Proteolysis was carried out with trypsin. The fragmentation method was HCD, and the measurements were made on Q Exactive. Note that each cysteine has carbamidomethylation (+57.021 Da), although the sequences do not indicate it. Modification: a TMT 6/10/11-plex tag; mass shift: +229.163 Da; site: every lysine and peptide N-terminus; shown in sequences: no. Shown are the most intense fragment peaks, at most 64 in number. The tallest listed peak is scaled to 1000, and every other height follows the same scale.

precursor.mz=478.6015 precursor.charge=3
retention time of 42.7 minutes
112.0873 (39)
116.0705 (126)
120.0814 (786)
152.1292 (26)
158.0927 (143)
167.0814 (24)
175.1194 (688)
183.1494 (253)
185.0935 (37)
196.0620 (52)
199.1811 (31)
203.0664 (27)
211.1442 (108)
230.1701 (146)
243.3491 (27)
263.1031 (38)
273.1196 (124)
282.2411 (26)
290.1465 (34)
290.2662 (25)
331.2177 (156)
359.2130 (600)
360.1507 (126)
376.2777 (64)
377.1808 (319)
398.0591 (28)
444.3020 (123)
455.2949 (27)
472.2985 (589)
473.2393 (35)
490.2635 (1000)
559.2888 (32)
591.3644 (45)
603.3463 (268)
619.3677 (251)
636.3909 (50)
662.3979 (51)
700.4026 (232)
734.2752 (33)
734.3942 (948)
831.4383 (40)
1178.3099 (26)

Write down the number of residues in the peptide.
10 residues in total.

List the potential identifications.
ELFDPIISDR
Certainty: 0.99

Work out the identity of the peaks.
- 175.1194: y1 +R
- 290.1465: y2 +D
- 377.1808: y3 +S
- 490.2635: y4 +I
- 603.3463: y5 +I
- 700.4026: y6 +P
- 359.2130: b1 +E
- 472.2985: b2 +L
- 619.3677: b3 +F
- 734.3942: b4 +D
- 158.0927: y1-17
- 273.1196: y2-17
- 360.1507: y3-17
- 473.2393: y4-17
- 331.2177: a1
- 444.3020: a2
- 183.1494: internal PI-28
- 203.0664: internal SD
- 211.1442: internal PI
- 263.1031: internal FD
- 112.0873: immonium R-17
- 120.0814: immonium F
- 230.1701: tag ion